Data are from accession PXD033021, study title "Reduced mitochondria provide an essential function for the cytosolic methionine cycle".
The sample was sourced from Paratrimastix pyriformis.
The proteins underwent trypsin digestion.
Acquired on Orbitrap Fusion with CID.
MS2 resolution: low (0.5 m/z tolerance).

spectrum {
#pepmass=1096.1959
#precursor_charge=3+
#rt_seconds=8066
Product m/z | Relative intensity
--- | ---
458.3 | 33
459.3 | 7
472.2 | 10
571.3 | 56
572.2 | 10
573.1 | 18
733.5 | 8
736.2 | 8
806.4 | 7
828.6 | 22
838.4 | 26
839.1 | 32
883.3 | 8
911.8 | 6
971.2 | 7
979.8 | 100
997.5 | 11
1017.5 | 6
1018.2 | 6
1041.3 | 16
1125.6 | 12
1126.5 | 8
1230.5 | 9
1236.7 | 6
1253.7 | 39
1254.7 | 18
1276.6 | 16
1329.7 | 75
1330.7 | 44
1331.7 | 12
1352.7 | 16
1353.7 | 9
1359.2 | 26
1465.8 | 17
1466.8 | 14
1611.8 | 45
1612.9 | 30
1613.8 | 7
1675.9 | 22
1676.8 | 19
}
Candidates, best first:
1. (tmt)-EIVPC(cam)PDC(cam)EPGQPILVQQNFYDPADR (confidence 99%)
Mods: a TMT 6/10/11-plex tag on the N-terminus, carbamidomethylation on C5 and carbamidomethylation on C8
Elemental formula: C141[13C]4H221N36[15N]O46S2
Error: +0.6 ppm
Intensity explained: 86%
Cleavages seen: 13 of 25
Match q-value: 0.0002
Protein: Actin-binding protein F (PAPYR_115, A0ABQ8UXR4)
Residues: 1713-1738
Protein's organism: Paratrimastix pyriformis
Residues whose order the peaks leave open: E1-V3, P4-C5, P6-E9, P10-Q12, P13-I14, P23-R26
Fragment matches: [(458.3, "y4"), (573.1, "y5 +D"), (736.2, "y6 +Y"), (883.3, "y7 +F"), (997.5, "y8 +N"), (1125.6, "y9 +Q"), (1253.7, "y10 +Q"), (1352.7, "y11 +V"), (1465.8, "y12 +L"), (733.5, "y12^2"), (1675.9, "y14 +PI"), (838.4, "y14^2"), (979.8, "y17^2 +PGQ"), (1230.5, "y21^2"), (571.3, "b3 +(tmt)-EIV"), (828.6, "b5 +PC(cam)"), (1329.7, "b9"), (1611.8, "b12 +PGQ"), (806.4, "b12^2"), (911.8, "b14^2 +PI"), (1017.5, "b16^2 +LV"), (1276.6, "b20^2"), (1236.7, "y10-NH3"), (459.3, "y4 13C"), (572.2, "b3 13C"), (1126.5, "y9 13C"), (1254.7, "y10 13C"), (1330.7, "b9 13C"), (1353.7, "y11 13C"), (1466.8, "y12 13C"), (1612.9, "b12 13C"), (1676.8, "y14 13C")]